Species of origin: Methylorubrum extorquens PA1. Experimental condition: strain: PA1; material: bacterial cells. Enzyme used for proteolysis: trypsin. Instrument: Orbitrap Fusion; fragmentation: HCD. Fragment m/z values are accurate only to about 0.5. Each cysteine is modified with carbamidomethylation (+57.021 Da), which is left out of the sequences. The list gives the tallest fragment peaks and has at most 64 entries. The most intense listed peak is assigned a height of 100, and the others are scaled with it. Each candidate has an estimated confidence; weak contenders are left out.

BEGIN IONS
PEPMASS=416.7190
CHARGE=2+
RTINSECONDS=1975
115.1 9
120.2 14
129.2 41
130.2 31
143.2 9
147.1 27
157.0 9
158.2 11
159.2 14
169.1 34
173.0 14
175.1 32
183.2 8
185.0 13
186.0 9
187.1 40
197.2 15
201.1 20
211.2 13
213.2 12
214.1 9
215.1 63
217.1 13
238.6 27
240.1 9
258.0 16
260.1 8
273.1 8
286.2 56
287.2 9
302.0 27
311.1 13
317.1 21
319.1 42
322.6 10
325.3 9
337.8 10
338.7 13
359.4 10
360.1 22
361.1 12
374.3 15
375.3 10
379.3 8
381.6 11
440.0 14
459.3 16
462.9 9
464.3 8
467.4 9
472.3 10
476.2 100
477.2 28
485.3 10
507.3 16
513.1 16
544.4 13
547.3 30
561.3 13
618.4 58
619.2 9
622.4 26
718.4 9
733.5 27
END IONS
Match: VDAAPFGR (99%)
Modifications: none; Formula: C37H57N11O11; Monoisotopic mass: 831.4239 Da; Bonds covered: 6 of 7; Order not shown by the fragments: F6-G7
Peak identities: 120.2 F immonium, 175.1 y1, 187.1 a2, 197.2 b2-H2O, 215.1 b2, 286.2 b3, 379.3 y3, 459.3 y4-NH3, 476.2 y4, 477.2 y4 M+1, 547.3 y5, 618.4 y6, 619.2 y6 M+1, 733.5 y7